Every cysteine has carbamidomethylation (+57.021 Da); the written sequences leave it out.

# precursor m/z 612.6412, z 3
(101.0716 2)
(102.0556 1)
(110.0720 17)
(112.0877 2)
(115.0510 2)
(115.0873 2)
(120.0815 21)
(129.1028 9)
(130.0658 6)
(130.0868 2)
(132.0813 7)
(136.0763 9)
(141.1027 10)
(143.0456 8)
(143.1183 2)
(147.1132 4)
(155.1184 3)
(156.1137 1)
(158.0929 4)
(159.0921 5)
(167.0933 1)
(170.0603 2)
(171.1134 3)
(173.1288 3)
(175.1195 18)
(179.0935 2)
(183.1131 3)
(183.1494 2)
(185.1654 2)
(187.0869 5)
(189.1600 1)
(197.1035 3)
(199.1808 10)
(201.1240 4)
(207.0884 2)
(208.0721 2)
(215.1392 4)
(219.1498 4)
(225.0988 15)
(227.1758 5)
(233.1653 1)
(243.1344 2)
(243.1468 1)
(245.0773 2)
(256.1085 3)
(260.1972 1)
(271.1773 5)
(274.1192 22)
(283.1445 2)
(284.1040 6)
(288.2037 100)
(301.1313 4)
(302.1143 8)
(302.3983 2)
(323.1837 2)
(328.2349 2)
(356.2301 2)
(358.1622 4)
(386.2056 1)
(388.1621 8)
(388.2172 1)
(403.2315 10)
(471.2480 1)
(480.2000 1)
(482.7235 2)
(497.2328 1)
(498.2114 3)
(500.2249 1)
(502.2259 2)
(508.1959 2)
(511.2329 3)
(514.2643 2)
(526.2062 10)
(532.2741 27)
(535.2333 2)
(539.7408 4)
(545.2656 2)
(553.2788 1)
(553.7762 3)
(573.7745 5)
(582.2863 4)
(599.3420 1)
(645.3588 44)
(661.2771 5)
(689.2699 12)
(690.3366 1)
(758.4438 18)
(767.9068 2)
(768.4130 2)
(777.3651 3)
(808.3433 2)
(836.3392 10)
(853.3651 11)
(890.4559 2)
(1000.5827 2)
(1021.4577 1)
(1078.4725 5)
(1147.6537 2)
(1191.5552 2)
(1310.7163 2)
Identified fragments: {"y1 +R": 175.1195, "y2 +L": 288.2037, "y3 +D": 403.2315, "y4 +E": 532.2741, "y5 +I": 645.3588, "y5++": 323.1837, "y6 +I": 758.4438, "y7 +K(gg)": 1000.5827, "y8 +F": 1147.6537, "y9 +Y": 1310.7163, "y11++ +SH": 767.9068, "b2 +DW": 302.1143, "b4 +SH": 526.2062, "b5 +Y": 689.2699, "b6 +F": 836.3392, "b7 +K(gg)": 1078.4725, "b7++": 539.7408, "b8 +I": 1191.5552, "y1-NH3": 158.0929, "y2-NH3": 271.1773, "y3-NH3": 386.2056, "y4-H2O": 514.2643, "b2-H2O": 284.1040, "b4-H2O": 508.1959, "a2": 274.1192, "a4": 498.2114, "a5": 661.2771, "a6": 808.3433, "internal SH-CO": 197.1035, "internal II-CO": 199.1808, "internal SH-H2O": 207.0884, "internal IE-CO": 215.1392, "internal SH": 225.0988, "internal II": 227.1758, "internal IE": 243.1344, "internal ED": 245.0773, "internal HY": 301.1313, "internal K(gg)I-CO": 328.2349, "internal K(gg)I": 356.2301, "internal IED": 358.1622, "internal SHY": 388.1621, "internal IIED": 471.2480, "internal SHYF": 535.2333, "internal YFK(gg)": 553.2788, "internal HYFK(gg)": 690.3366, "imm(E)": 102.0556, "imm(H)": 110.0720, "imm(R-NH3)": 112.0877, "imm(F)": 120.0815, "imm(Y)": 136.0763, "imm(W)": 159.0921, "y11++ 13C": 768.4130}
Proposed sequence: DWSHYFK(gg)IIEDLR 99%
Modifications: a diglycine remnant of ubiquitin on K7
Theoretical neutral mass: 1834.9002 Da
Matched intensity: 75%
Bond coverage: 10 of 12
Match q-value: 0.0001
Measured neutral mass: 1834.902 Da

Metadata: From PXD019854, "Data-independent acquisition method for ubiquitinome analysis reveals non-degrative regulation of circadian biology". The biological material was derived from Homo sapiens. Lysis in SDC buffer, reduction/alkylation, trypsin/LysC digestion; basic reversed-phase fractionation into 96 fractions concatenated into pools; K-ε-GG antibody diGly enrichment; nanoLC (50 cm C18) on Q Exactive HF-X, DDA Top12 HCD for library. Recorded for this sample: strain: U2OS; material: cells; treatment: MG132 (proteasome inhibitor); dose: 10 µM; time: 4 h; medium: DMEM with 10% fetal bovine serum; extract: diGly (K-ε-GG) antibody enrichment; fraction: pool P1. Proteins were subjected to digestion with trypsin. Acquired with HCD fragmentation.